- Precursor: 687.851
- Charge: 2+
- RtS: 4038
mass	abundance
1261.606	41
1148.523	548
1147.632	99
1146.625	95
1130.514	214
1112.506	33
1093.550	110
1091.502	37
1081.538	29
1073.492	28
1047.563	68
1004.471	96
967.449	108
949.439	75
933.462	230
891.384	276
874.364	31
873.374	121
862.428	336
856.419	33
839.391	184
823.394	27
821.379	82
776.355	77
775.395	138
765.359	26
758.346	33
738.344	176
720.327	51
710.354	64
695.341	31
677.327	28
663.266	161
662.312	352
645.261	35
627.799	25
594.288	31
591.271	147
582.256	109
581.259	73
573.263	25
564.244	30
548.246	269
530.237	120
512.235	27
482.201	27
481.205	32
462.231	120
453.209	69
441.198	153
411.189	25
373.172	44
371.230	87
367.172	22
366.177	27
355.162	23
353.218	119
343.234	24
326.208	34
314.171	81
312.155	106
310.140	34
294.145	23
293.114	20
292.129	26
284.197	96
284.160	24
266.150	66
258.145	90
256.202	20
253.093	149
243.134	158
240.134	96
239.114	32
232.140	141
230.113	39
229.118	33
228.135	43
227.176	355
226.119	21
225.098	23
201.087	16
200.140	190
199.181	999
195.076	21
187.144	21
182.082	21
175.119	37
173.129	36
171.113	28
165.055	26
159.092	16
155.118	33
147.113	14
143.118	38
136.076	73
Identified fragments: 182.08 y1 | 310.14 y2 | 411.19 y3 | 548.25 y4 | 776.36 y6 | 891.38 y7 | 1004.47 y8 | 1091.50 y9 | 1148.52 y10 | 1261.61 y11 | 227.18 b2 | 284.20 b3 | 371.23 b4 | 292.13 y2-H2O | 293.11 y2-NH3 | 530.24 y4-H2O | 645.26 y5-H2O | 758.35 y6-H2O | 873.37 y7-H2O | 874.36 y7-NH3 | 1073.49 y9-H2O | 1130.51 y10-H2O | 353.22 b4-H2O | 199.18 a2 | 256.20 a3 | 343.23 a4 | 143.12 internal-LG-CO | 171.11 internal-LG | 225.10 internal-DH-CO | 229.12 internal-ID | 230.11 internal-TQ | 239.11 internal-HT | 240.13 internal-LGS-H2O | 253.09 internal-DH | 258.15 internal-LGS | 366.18 internal-IDH | 367.17 internal-HTQ | 373.17 internal-GSID | 481.21 internal-DIDH | 482.20 internal-DHTQ | 136.08 Imm-Y
Putative peptide: LLGSIDIDHTQY (prob. 50%) / LLGSLDIDHTQY (prob. 50%)
Neutral mass: 1373.687 Da

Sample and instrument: The sample under study is from Mus musculus. Experimental condition: material: soleus muscle fiber sarcoplasm, laser-microdissected; extract: tryptic digest. The proteins underwent trypsin digestion. The mass spectrometer used for acquisition was Q Exactive.